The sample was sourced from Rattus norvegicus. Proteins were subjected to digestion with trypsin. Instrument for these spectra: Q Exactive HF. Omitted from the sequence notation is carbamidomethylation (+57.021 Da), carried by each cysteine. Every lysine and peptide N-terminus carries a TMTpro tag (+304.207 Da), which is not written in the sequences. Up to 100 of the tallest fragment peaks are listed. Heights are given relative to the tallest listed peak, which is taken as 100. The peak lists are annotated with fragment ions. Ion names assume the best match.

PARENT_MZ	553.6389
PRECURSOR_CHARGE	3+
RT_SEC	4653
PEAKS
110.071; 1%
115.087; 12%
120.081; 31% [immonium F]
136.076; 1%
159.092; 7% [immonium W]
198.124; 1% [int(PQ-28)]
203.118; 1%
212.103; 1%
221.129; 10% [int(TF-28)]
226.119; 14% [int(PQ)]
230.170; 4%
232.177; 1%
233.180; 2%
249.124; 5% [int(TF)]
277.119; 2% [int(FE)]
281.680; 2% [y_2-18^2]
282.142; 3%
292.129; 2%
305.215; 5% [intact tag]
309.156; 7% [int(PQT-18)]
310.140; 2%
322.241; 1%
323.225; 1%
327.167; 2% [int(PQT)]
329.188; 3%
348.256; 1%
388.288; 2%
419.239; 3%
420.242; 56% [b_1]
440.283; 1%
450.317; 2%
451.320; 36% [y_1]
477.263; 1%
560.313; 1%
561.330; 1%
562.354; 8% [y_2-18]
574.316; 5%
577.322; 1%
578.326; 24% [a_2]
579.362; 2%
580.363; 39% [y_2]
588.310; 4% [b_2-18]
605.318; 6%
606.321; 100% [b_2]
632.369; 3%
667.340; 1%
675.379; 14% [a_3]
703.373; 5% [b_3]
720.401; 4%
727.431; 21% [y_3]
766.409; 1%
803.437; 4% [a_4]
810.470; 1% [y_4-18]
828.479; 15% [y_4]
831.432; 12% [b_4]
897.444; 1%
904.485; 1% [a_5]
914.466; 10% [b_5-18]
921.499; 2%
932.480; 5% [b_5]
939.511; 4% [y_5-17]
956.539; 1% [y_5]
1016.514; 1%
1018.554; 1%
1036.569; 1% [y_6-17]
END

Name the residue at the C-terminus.
K, that is, lysine.

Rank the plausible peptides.
DWPQTFEK
Reliability: 99%
Close rivals: none